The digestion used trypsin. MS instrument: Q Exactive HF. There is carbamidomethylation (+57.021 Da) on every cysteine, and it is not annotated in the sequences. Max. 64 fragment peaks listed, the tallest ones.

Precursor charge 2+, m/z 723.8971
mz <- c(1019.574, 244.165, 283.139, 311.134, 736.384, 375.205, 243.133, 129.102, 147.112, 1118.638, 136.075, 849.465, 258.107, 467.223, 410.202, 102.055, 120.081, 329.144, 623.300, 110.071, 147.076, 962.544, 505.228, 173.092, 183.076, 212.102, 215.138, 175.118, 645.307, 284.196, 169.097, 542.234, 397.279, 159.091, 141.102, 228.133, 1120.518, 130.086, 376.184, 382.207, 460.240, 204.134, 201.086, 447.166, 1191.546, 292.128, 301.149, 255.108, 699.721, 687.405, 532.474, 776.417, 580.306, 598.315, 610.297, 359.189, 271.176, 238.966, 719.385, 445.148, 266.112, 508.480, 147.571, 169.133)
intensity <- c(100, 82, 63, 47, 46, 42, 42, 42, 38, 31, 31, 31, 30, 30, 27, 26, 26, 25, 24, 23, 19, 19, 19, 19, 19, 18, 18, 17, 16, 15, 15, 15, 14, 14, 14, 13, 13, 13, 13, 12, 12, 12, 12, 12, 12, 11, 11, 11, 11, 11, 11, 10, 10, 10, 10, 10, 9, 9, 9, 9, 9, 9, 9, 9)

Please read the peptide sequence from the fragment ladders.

Precursor m/z = 723.8971, charge = 2+, neutral mass = 1445.780 Da.

y ions in order from the C-terminus, measured from water plus a proton (19.018):
y1 147.112: +128.094 = K
y2 244.165: +97.053 = P
y3 359.189: +115.024 = D
y4 460.240: +101.051 = T
y5 623.300: +163.060 = Y
y6 736.384: +113.084 = L/I
y7 849.465: +113.081 = L/I
y8 962.544: +113.079 = L/I
y9 1019.574: +57.030 = G
y10 1118.638: +99.064 = V
From the last y ion to the whole peptide (MH+): 328.15 = a gap of unknown composition

From the N-terminus, the b series, with one proton (1.007) as its origin:
b2 201.086: +200.079 = a gap (could be A + E, in either order)
b3 258.107: +57.021 = G
b4 329.144: +71.037 = A
b? 598.315: +269.171 = a gap (could be L/I + R, in either order)

Reading, N- to C-terminus: <200.079>GAVGLLLYTDPK (unresolved stretches are given as masses). L stands for leucine or isoleucine, which have the same mass.

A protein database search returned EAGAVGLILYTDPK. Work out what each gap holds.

EA weighs 200.080, for the gap of 200.079.
The whole peptide comes to 1445.777 Da, against 1445.780 measured.

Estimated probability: 0.99
Explained peaks:
m/z 147.112: y1
m/z 244.165: y2
m/z 359.189: y3
m/z 460.240: y4
m/z 623.300: y5
m/z 736.384: y6
m/z 849.465: y7
m/z 962.544: y8
m/z 1019.574: y9
m/z 1118.638: y10
m/z 201.086: b2
m/z 258.107: b3
m/z 329.144: b4
m/z 598.315: b7
m/z 129.102: y1-H2O
m/z 130.086: y1-NH3
m/z 183.076: b2-H2O
m/z 311.134: b4-H2O
m/z 410.202: b5-H2O
m/z 467.223: b6-H2O
m/z 580.306: b7-H2O
m/z 102.055: a1
m/z 173.092: a2
m/z 301.149: a4
m/z 228.133: internal GAV
m/z 284.196: internal GLI
m/z 397.279: internal GLIL
m/z 136.075: immonium Y